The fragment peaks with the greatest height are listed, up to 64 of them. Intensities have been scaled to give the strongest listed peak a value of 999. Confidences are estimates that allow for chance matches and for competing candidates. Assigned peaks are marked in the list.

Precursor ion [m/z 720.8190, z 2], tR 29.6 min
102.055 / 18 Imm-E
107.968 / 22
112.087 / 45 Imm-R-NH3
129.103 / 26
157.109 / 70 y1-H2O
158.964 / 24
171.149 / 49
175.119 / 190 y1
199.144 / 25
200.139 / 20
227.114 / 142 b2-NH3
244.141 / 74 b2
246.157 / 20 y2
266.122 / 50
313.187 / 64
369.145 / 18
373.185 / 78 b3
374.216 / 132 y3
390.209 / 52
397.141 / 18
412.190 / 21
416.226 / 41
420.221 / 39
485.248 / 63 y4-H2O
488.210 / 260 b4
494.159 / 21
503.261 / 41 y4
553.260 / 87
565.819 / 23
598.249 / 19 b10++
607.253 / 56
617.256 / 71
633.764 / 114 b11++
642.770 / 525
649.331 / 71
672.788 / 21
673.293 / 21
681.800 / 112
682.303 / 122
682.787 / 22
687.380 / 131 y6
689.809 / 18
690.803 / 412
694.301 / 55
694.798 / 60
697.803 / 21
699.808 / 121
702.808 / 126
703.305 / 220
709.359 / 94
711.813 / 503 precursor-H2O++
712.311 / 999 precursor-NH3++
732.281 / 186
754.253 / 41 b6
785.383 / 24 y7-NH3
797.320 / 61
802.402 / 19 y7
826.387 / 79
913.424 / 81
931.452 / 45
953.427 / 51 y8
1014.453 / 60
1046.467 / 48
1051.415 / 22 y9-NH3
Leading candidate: SREDEDALEQAR and a sodium ion in place of a proton (+21.982 Da), position not fixed by the fragments (confidence 90%)
Protein match: Bromodomain-containing protein 4 (BRD4, O60885); Measured neutral mass: 1439.623 Da

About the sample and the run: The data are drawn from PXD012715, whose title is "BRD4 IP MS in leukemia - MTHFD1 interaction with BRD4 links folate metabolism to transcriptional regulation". Organism of origin: Homo sapiens. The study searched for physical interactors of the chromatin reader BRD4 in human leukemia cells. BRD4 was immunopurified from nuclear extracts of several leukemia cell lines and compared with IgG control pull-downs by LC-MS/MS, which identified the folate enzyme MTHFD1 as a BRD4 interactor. Experimental condition: material: nuclear extract of leukemia cells; extract: BRD4 immunopurification, on-bead digest. The protease used was trypsin. Peptides were fragmented with HCD and the spectra were recorded on Q Exactive.